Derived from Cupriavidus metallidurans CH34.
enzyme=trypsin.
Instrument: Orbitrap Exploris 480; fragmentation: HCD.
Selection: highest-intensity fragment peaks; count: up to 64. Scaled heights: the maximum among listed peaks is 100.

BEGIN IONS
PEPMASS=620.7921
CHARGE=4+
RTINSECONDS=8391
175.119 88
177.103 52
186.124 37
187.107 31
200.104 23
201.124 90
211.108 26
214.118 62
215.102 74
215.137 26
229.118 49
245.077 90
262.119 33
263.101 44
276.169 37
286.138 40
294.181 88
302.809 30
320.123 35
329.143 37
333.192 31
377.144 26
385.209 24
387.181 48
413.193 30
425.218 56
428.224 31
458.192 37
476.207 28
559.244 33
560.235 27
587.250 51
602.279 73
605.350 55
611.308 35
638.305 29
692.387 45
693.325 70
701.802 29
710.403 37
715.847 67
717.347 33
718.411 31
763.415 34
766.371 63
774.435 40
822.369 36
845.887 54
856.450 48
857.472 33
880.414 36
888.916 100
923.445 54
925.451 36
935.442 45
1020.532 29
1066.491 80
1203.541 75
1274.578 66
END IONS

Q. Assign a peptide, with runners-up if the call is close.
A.
#1 VGGFDEVSGTTGVAHMLEHMMFK	0.99

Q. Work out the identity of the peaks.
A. 294.18: y2 +FK, 425.22: y3 +M, 693.33: y5 +HM, 822.37: y6 +E, 935.44: y7 +L, 1066.49: y8 +M, 1203.54: y9 +H, 602.28: y9++, 1274.58: y10 +A, 715.85: y12++ +GV, 766.37: y13++ +T, 888.92: y16++ +SGT, 214.12: b3 +VGG, 476.21: b5 +FD, 276.17: y2-H2O, 880.41: y16-NH3++, 587.25: b6-H2O, 186.12: a3, 262.12: internal GGF, 320.12: internal GFD, 377.14: internal GGFD

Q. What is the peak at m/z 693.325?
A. For m/z 693.325, the assignment is y5: the last 5 residues (HMMFK), charge 1+.

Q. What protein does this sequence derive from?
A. Peptidase M16-like protein (Zn-dependent peptidase) (Rmet_0282, Q1LRQ8), residues 103 to 125.